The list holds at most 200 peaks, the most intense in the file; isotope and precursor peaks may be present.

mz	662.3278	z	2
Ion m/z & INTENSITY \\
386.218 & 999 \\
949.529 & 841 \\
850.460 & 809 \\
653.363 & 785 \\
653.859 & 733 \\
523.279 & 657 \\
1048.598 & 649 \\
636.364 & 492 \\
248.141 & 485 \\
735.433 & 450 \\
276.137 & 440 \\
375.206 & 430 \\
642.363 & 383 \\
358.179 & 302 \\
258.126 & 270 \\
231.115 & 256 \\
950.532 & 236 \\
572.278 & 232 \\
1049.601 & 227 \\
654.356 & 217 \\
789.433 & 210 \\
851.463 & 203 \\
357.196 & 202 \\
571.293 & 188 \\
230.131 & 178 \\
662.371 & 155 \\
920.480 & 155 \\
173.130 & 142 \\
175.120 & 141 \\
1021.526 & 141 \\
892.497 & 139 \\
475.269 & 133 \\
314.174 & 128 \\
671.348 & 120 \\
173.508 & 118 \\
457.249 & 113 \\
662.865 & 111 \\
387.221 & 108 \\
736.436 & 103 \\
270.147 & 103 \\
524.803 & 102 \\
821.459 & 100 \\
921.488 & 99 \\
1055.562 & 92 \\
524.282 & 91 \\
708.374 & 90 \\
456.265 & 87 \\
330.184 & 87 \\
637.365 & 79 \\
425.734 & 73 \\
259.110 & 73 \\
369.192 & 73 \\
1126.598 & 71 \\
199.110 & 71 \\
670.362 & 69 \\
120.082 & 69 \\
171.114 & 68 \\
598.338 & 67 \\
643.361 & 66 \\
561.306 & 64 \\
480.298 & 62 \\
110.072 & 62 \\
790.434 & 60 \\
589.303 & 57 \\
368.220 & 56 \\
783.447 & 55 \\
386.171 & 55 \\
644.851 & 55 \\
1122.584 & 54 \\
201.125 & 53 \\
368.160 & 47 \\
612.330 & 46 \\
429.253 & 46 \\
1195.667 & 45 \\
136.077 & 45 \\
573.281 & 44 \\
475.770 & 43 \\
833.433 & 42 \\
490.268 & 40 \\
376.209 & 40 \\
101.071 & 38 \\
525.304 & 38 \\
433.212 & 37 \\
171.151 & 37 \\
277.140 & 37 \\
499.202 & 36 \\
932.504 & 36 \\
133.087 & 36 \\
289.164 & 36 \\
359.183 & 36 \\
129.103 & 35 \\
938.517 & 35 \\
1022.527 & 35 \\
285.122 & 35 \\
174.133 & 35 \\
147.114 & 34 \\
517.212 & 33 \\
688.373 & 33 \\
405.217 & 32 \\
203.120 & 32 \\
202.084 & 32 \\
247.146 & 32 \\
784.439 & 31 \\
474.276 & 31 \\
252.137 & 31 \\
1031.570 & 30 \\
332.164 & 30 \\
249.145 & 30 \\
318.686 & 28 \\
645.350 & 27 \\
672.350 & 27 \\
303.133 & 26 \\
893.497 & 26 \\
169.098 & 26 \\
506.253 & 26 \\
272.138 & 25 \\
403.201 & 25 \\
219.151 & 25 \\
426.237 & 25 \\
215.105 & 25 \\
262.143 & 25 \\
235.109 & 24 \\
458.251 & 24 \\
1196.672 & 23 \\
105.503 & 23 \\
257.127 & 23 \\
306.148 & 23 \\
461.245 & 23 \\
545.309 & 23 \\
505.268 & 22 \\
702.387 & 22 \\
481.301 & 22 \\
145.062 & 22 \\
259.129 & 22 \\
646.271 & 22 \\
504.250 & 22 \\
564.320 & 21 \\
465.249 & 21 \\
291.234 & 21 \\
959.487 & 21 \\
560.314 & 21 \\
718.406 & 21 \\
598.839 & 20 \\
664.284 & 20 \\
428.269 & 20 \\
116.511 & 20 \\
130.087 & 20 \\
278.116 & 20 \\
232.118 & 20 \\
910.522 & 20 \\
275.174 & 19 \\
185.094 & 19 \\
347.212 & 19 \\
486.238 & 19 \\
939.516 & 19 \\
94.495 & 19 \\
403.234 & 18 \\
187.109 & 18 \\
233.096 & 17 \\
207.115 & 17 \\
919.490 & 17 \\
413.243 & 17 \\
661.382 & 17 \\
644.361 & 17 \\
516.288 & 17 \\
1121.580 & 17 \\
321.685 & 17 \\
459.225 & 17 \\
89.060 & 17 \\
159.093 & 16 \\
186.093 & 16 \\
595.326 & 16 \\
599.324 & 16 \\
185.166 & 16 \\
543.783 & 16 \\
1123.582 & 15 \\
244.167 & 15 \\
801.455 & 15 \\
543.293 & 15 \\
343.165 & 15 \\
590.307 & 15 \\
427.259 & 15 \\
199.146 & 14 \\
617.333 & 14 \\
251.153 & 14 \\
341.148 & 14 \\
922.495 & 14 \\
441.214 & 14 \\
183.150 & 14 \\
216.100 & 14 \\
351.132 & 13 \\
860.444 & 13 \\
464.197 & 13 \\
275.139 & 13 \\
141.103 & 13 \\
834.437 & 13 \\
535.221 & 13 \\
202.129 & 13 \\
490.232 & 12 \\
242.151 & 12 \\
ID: SGGTTMFPGIAER [99%]
Chemical formula: C56H90N16O19S
Calculated monoisotopic mass: 1322.6289 Da
Precursor error: +9.2 ppm
Cleavages seen: 9 of 12
Source protein: Actin (ACT1, P60010)
Position in protein: 300-312
Species: Saccharomyces cerevisiae
Annotated peaks: [(386.22, "y7-H2O++"), (375.21, "y3"), (642.36, "y6"), (358.18, "y3-NH3"), (789.43, "y7"), (357.20, "y3-H2O"), (920.48, "y8"), (175.12, "y1"), (1021.53, "y9"), (921.49, "y8 13C"), (120.08, "Imm-F"), (643.36, "y6 13C"), (790.43, "y7 13C"), (386.17, "b5-H2O"), (376.21, "y3 13C"), (359.18, "y3-NH3 13C"), (1022.53, "y9 13C"), (285.12, "b4-H2O"), (517.21, "b6-H2O"), (202.08, "b3"), (303.13, "b4"), (545.31, "y5"), (145.06, "b2"), (664.28, "b7-H2O"), (644.36, "y6 13C2"), (321.69, "y6++"), (922.50, "y8 13C2"), (275.14, "a4"), (535.22, "b6")]

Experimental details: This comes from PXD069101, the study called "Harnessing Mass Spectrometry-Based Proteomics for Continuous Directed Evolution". The sample was obtained from Saccharomyces cerevisiae. Yeast OrthoRep populations carrying the Arabidopsis methionine synthases AtMS1 or AtMS2 were continuously evolved under rising selenomethionine in methionine-free medium. Label-free untargeted proteomics compared evolved with unevolved (starter) populations of each enzyme to assess target enzyme abundance and host methionine metabolic adaptation. Conditions of this sample: method: nano C18 LC, Orbitrap Fusion DDA, label-free. Peptides were generated by digestion with trypsin. Peptide fragmentation: HCD.